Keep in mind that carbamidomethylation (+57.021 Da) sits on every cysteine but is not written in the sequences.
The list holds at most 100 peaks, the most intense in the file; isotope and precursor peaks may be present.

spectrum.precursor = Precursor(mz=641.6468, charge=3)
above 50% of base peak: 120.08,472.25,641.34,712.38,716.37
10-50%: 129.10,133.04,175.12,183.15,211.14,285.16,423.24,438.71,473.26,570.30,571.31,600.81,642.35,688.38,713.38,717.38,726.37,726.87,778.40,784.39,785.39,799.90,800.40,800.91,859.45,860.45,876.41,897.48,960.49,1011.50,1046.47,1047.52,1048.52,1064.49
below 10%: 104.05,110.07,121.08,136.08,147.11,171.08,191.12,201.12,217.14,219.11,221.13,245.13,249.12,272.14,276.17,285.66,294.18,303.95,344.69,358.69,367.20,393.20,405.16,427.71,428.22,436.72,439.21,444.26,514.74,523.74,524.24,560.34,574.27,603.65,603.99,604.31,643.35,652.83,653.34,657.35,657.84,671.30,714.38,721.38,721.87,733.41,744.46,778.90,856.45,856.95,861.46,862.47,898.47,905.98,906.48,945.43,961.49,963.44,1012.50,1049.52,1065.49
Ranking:
  DRTVPFCSTFAAFFTR, high
Mods: only the fixed ones | Formula: C88H127N23O24S | Calculated monoisotopic mass: 1921.9145 Da | Bonds covered: 12 of 15 | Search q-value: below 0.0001 | Species: Mus musculus
What each peak is:
- 175.12: y1
- 276.17: y2
- 423.24: y3
- 570.30: y4
- 712.38: y6
- 859.45: y7
- 960.49: y8
- 1047.52: y9
- 272.14: b2
- 472.25: b4
- 285.16: b5++
- 716.37: b6
- 358.69: b6++
- 876.41: b7
- 438.71: b7++
- 963.44: b8
- 1064.49: b9
- 945.43: b8-H2O
- 1046.47: b9-H2O
- 523.74: b9-H2O++
- 444.26: a4
- 688.38: a6
- 191.12: int. FA-CO
- 201.12: int. TV
- 217.14: int. PF-CO
- 219.11: int. FA
- 221.13: int. TF-CO
- 245.13: int. PF
- 249.12: int. TF
- 405.16: int. PFC
- 120.08: imm(F)
- 133.04: imm(C(cam))
- 121.08: imm(F) iso1
- 285.66: b5++ iso1
- 439.21: b7++ iso1
- 473.26: b4 iso1
- 524.24: b9-H2O++ iso1
- 571.31: y4 iso1
- 713.38: y6 iso1
- 717.38: b6 iso1
- 860.45: y7 iso1
- 861.46: y7 iso2
- 862.47: y7 iso3
- 961.49: y8 iso1
- 1048.52: y9 iso1
- 1049.52: y9 iso2
- 1065.49: b9 iso1

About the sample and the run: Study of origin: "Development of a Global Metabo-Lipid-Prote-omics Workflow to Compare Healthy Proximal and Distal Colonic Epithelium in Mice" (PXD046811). The sample under study is from Mus musculus. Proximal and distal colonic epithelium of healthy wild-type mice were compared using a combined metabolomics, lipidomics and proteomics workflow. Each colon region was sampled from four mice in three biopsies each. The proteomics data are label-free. Conditions of this sample: genotype: wild type; health: healthy. Protease for the digest: trypsin. The instrument was Q Exactive HF-X, and the fragmentation method was HCD.